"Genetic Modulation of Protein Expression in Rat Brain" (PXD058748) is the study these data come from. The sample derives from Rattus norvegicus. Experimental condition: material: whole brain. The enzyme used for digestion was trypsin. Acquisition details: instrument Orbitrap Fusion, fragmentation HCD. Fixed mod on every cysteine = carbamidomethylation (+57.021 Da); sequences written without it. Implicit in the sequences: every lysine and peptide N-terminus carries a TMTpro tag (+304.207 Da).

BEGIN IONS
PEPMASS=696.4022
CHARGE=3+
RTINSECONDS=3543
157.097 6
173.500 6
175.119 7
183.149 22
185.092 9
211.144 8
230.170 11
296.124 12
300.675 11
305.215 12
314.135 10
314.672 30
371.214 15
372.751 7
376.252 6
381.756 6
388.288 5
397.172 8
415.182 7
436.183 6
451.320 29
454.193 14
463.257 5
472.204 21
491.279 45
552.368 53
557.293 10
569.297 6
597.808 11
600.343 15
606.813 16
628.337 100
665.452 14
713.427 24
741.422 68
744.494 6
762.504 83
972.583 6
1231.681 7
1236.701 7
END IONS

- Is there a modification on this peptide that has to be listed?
  No modification to report.

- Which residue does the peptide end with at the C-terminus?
  Residue: lysine (K).

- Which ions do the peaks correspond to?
  y1 at 451.320, y2 at 552.368, y3 at 665.452, y4 at 762.504, y4 2+ at 381.756, b1 at 376.252, b2 at 491.279, b3 at 628.337, b3 2+ at 314.672, b4 at 741.422, b4 2+ at 371.214, b6 2+ at 463.257, b9 2+ at 606.813, y4-H2O at 744.494, y4-H2O 2+ at 372.751, b8-H2O 2+ at 569.297, b9-H2O 2+ at 597.808, a3 at 600.343, a4 at 713.427, PS-CO internal at 157.097, IP-CO internal at 183.149, PS internal at 185.092, IP internal at 211.144, PSE-H2O internal at 296.124, PSE internal at 314.135, PSET internal at 415.182, PSETG internal at 472.204, tag ion at 305.215

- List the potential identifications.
  #1 ADHIPSETGIPLTK, probability 0.99

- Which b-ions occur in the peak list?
  b1, b2, b3, b4, b6 and b9.

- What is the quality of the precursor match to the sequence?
  A theoretical m/z of 696.4046 puts the error at -3.4 ppm.